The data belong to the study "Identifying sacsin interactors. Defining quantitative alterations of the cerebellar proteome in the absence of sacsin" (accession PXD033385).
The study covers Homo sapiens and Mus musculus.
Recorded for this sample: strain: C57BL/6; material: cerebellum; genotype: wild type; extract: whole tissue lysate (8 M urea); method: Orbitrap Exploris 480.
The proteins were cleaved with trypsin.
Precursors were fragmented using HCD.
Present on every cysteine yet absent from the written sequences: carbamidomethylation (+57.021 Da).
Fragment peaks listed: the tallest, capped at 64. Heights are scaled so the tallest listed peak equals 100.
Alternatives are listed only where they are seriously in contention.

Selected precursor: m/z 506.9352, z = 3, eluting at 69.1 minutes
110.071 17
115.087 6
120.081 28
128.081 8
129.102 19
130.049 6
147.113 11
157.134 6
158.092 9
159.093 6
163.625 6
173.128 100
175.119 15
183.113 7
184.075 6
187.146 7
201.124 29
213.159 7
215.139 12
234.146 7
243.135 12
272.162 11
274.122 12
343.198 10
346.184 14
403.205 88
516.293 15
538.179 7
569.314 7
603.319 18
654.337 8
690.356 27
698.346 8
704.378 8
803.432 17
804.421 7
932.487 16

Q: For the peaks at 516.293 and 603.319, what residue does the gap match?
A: That is a gap of 87.026, so it matches serine (S) (residue mass 87.032).

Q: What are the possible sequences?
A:
#1 SIAAMLELSSIGGGGR 99%

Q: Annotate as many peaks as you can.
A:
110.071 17 ?
115.087 6 ?
120.081 28 ?
128.081 8 ?
129.102 19 ?
130.049 6 ?
147.113 11 ?
157.134 6 ?
158.092 9 y1-NH3
159.093 6 ?
163.625 6 ?
173.128 100 a2
175.119 15 y1
183.113 7 b2-H2O
184.075 6 ?
187.146 7 ?
201.124 29 b2
213.159 7 ?
215.139 12 int LE-CO
234.146 7 ?
243.135 12 int LE
272.162 11 b3
274.122 12 int AAM
343.198 10 b4
346.184 14 y4
403.205 88 y5
516.293 15 y6
538.179 7 ?
569.314 7 b6-H2O
603.319 18 y7
654.337 8 ?
690.356 27 y8
698.346 8 b7-H2O
704.378 8 ?
803.432 17 y9
804.421 7 ?
932.487 16 y10

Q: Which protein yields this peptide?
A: Caskin-1 (CASKIN1, Q8WXD9, Homo sapiens), residues 1003 to 1018; number of other genes with the same peptide: 1.